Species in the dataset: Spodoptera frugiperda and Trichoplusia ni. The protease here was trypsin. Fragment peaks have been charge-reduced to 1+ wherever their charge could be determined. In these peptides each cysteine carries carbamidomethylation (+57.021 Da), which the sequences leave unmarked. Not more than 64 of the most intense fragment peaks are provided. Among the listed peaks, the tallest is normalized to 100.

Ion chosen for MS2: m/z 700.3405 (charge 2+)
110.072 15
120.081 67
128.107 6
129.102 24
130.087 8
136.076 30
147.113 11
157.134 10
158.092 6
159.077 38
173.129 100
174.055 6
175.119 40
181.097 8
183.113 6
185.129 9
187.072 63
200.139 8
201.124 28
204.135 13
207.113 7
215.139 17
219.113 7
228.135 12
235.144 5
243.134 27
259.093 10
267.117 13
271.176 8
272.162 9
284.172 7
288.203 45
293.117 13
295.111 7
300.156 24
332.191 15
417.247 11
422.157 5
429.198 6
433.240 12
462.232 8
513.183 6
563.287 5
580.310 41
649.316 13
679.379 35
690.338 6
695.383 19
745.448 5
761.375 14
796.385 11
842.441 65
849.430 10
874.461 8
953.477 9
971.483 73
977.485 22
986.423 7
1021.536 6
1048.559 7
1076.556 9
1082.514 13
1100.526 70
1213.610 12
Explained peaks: 175.12 -> y1 +R | 288.20 -> y2 +L | 417.25 -> y3 +E | 580.31 -> y4 +Y | 679.38 -> y5 +V | 842.44 -> y6 +Y | 971.48 -> y7 +E | 1100.53 -> y8 +E | 1213.61 -> y9 +L | 187.07 -> b2 +N[Deamidated]A | 300.16 -> b3 +L | 429.20 -> b4 +E | 158.09 -> y1-NH3 | 271.18 -> y2-NH3 | 563.29 -> y4-NH3 | 953.48 -> y7-H2O | 1082.51 -> y8-H2O | 159.08 -> a2 | 272.16 -> a3 | 157.13 -> int. AL-CO | 185.13 -> int. AL | 215.14 -> int. LE-CO | 243.13 -> int. LE | 259.09 -> int. EE | 422.16 -> int. EEY | 136.08 -> Y immonium
Suggested sequence: N[Deamidated]ALEEYVYELR (prob. 98%)
Molecular formula: C63H94N14O22
Calculated monoisotopic mass: 1398.6667 Da
Precursor error: -0.2 ppm
Matched intensity: 55%
Neutral mass: 1398.666 Da